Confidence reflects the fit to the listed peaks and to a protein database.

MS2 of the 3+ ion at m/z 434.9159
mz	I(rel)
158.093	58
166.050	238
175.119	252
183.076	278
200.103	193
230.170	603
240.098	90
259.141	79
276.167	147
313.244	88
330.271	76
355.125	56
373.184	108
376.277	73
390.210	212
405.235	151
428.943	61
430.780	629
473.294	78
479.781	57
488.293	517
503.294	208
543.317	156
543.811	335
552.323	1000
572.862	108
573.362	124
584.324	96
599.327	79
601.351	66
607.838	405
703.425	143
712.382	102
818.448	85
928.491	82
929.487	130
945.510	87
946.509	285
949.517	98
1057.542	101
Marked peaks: y1 +R at 175.119, y2 +T at 276.167, y3 +N at 390.210, y4 +L at 503.294, y5^2 +K(tmt) at 430.780, y6^2 +D at 488.293, y7^2 +Q at 552.323, b2 +AQ at 200.103, y1-NH3 at 158.093, y2-NH3 at 259.141, y3-NH3 at 373.184, y6-NH3^2 at 479.781, y7-H2O^2 at 543.317, y7-NH3^2 at 543.811, y8-NH3^2 at 607.838, b2-NH3 at 183.076, internal DK(tmt) at 473.294, internal QDK(tmt) at 601.351, whole tag at 230.170
ID: AQQDK(tmt)LNTR 0.99
Modified residues: a TMT 6/10/11-plex tag on K5; Calculated mass: 1301.7255 Da; Precursor error: +0.3 ppm; Bonds covered: 7 of 8; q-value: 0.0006; Protein match: Spectrin beta chain, non-erythrocytic 1 (SPTBN1, Q01082); Position in protein: 928-936; Protein's organism: Homo sapiens; Residues whose order the peaks leave open: A1-Q2

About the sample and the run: Organism(s): Homo sapiens. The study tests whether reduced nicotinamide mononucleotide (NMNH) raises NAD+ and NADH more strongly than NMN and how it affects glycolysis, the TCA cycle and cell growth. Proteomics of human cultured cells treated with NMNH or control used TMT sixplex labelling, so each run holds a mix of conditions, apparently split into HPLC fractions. Conditions of this sample: material: cultured cells. Cleavage enzyme: trypsin. Acquisition details: instrument Orbitrap Fusion Lumos, fragmentation HCD.